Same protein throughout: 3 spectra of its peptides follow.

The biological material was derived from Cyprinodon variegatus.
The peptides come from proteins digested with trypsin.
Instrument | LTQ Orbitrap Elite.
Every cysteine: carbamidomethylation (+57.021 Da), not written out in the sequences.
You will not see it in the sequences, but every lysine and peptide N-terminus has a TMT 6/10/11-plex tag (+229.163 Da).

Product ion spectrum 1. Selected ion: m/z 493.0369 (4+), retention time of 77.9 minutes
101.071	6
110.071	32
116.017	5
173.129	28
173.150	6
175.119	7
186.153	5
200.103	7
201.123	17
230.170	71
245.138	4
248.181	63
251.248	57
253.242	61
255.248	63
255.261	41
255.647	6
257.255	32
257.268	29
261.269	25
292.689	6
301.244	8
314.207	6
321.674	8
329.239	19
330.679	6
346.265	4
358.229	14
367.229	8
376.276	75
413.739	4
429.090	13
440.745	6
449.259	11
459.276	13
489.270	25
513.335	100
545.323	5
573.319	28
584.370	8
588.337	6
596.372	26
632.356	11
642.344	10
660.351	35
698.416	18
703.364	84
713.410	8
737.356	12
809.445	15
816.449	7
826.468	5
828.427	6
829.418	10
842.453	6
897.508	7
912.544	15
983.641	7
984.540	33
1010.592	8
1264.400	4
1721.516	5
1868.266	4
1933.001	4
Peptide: QTNSVTVLAQNAHK (99%)
What each peak is: 101.071 immonium Q, 110.071 immonium H, 230.170 tag ion, 292.689 y3^2, 314.207 int. TVL, 358.229 b1, 376.276 y1, 413.739 y5^2, 440.745 y6-NH3^2, 449.259 y6^2, 459.276 b2, 513.335 y2, 545.323 a3, 573.319 b3, 584.370 y3, 632.356 a4, 642.344 b4-H2O, 660.351 b4, 698.416 y4, 809.445 y5-NH3, 826.468 y5, 842.453 b6-H2O, 897.508 y6, 1010.592 y7

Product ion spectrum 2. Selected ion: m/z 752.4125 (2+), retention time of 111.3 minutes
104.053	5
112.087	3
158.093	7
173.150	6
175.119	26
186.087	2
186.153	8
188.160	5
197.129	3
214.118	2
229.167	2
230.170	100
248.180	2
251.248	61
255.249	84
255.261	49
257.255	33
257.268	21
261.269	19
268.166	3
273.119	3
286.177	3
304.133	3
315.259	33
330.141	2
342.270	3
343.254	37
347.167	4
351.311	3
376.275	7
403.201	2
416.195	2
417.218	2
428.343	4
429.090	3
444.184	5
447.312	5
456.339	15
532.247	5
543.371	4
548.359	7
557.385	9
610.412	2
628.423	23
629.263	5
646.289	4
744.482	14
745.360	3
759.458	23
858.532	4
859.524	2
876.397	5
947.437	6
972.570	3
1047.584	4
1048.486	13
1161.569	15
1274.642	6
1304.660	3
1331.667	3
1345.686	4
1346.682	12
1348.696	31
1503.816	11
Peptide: IITAMVNANGDR (99%)
What each peak is: 104.053 immonium M, 112.087 immonium R-NH3, 158.093 y1-NH3, 175.119 y1, 230.170 tag ion, 268.166 int. ITA-H2O, 273.119 y2-NH3, 286.177 int. ITA, 304.133 int. TAM, 315.259 a1, 330.141 y3-NH3, 343.254 b1, 347.167 y3, 403.201 int. TAMV, 416.195 int. AMVN, 417.218 int. ITAM, 428.343 a2, 444.184 y4-NH3, 456.339 b2, 532.247 y5, 557.385 b3, 610.412 b4-H2O, 628.423 b4, 629.263 y6-NH3, 646.289 y6, 745.360 y7, 759.458 b5, 858.532 b6, 876.397 y8, 947.437 y9, 972.570 b7, 1048.486 y10, 1161.569 y11, 1503.816 parent
Probable co-eluting peptide: LLSTDPVTAK, charge 2, m/z 751.96; its peaks: 376.275 y1, 447.312 y2, 543.371 b3, 548.359 y3, 744.482 y5, 1047.584 y8

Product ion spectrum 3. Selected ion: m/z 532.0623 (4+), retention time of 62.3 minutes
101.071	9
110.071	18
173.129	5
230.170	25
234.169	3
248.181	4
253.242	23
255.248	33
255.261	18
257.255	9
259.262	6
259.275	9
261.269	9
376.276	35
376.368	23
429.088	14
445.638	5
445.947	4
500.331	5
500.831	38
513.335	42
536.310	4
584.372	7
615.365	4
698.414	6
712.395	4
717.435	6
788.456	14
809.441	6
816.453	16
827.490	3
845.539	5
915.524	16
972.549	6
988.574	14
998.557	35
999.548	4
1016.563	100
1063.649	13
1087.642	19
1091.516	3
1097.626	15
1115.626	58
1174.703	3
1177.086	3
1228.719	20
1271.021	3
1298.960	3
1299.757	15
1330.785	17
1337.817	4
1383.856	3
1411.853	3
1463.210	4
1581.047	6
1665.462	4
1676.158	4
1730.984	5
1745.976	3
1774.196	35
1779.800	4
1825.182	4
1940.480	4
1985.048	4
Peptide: RQTNSVTVLAQNAHK (99%)
What each peak is: 101.071 immonium Q, 110.071 immonium H, 230.170 tag ion, 376.276 y1, 513.335 y2, 584.372 y3, 698.414 y4, 712.395 b4-NH3, 788.456 a5, 809.441 y5-NH3, 816.453 b5, 915.524 b6, 988.574 a7, 998.557 b7-H2O, 999.548 b7-NH3, 1016.563 b7, 1097.626 b8-H2O, 1228.719 b9, 1299.757 b10

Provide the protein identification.
protein-glutamine gamma-glutamyltransferase (A0A3Q2CZ39).

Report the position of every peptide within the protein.
IITAMVNANGDR (218-229), RQTNSVTVLAQNAHK (521-535), QTNSVTVLAQNAHK (522-535).

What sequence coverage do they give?
The sequence coverage is 27 of 692 residues, equal to 4%.